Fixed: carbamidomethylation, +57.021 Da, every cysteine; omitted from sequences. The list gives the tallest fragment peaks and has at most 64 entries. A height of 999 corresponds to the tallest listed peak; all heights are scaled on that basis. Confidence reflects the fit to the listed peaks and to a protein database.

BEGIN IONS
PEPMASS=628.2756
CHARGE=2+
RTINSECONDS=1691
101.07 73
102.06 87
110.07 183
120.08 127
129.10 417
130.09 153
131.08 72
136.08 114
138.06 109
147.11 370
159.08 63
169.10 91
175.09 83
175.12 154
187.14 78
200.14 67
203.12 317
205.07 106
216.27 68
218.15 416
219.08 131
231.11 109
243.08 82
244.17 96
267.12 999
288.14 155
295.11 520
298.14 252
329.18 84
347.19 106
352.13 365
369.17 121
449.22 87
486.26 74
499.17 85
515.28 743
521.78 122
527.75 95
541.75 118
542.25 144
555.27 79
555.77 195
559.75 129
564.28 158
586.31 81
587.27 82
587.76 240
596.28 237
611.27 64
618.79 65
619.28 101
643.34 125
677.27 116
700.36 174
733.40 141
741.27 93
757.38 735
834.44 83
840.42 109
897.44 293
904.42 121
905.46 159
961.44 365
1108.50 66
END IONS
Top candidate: M(ox)FGM(ox)GGGAPAEAK
Chance of being right: 99%
Modified residues: oxidation on M1 and oxidation on M4
Mass error: -0.5 ppm
Share of listed intensity explained: 67%
Measured neutral mass: 1254.537 Da
Peak assignments: 102.06 -> Imm-E | 120.08 -> Imm-F | 129.10 -> y1-H2O | 130.09 -> y1-NH3 | 147.11 -> y1 | 169.10 -> int. AP | 200.14 -> y2-H2O | 205.07 -> int. GM(ox) | 218.15 -> y2 | 231.11 -> b2-CH4SO | 267.12 -> a2 | 288.14 -> b3-CH4SO | 295.11 -> b2 | 298.14 -> int. PAE | 329.18 -> y3-H2O | 347.19 -> y3 | 352.13 -> b3 | 369.17 -> int. APAE | 499.17 -> b4 | 515.28 -> y5 | 596.28 -> precursor-CH4SO++ | 643.34 -> y7 | 677.27 -> b8-CH4SO | 700.36 -> y8 | 741.27 -> b8 | 757.38 -> y9 | 840.42 -> y10-CH4SO | 897.44 -> y11-CH4SO | 904.42 -> y10 | 961.44 -> y11 | 1108.50 -> y12

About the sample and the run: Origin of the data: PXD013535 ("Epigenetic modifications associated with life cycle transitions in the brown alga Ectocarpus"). Material from Ectocarpus siliculosus was analysed. The sample was digested using trypsin. Spectra from Q Exactive HF-X, fragmentation method HCD.